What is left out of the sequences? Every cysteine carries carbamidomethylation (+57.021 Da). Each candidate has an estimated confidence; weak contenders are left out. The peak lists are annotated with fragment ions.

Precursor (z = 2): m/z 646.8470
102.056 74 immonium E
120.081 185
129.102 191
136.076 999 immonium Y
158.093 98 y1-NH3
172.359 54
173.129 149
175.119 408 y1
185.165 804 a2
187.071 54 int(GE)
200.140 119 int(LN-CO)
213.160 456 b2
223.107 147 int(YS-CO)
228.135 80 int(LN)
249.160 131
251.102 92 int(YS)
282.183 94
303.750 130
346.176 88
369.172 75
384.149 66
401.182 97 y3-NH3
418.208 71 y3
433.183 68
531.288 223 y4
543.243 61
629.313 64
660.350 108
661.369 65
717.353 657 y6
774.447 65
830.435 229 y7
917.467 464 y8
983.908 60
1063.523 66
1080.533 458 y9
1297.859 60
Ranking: {"VLYSLGELNER": "very high, 99%"}
Modified residues: none; Error: +1.7 ppm; Intensity explained: 76%; Bond coverage: 7 of 10; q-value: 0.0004

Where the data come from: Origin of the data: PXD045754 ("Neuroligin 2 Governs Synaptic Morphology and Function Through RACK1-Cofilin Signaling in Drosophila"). The origin of the sample is Drosophila melanogaster. Recorded for this sample: extract: affinity pull-down. Proteins were cut into peptides with trypsin. The fragmentation method was HCD, and the measurements were made on Q Exactive.